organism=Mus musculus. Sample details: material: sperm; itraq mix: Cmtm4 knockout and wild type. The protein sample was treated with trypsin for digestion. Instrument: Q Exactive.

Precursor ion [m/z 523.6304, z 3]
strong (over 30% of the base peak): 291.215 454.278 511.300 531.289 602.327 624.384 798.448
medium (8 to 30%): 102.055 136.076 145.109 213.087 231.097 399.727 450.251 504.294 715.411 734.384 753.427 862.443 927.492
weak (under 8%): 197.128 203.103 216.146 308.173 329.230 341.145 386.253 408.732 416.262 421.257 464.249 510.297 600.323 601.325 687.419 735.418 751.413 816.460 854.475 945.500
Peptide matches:
1. (itraq4)-ALSDALTELGYK(itraq4) (confident)
Calculated monoisotopic mass: 1567.8701 Da
Precursor mass error: -0.5 ppm
Explained intensity: 82%
Bonds covered: 11 of 11
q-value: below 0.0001
Protein: Serine hydroxymethyltransferase, cytosolic (Shmt1, P50431)
Organism: Mus musculus
Precursor neutral mass: 1567.869 Da
Peak assignments: 602.327 (b_5) | 511.300 (y_3) | 531.289 (b_4) | 291.215 (y_1) | 454.278 (y_2) | 798.448 (b_7-H2O) | 624.384 (y_4) | 715.411 (b_6) | 145.109 (intact tag) | 213.087 (internal TE-H2O) | 753.427 (y_5) | 136.076 (immonium Y) | 231.097 (internal TE) | 927.492 (b_8-H2O) | 102.055 (immonium E) | 945.500 (b_8) | 203.103 (internal TE-CO) | 854.475 (y_6) | 816.460 (b_7) | 329.230 (b_2) | 735.418 (y_5-H2O) | 216.146 (b_1) | 416.262 (b_3) | 687.419 (a_6)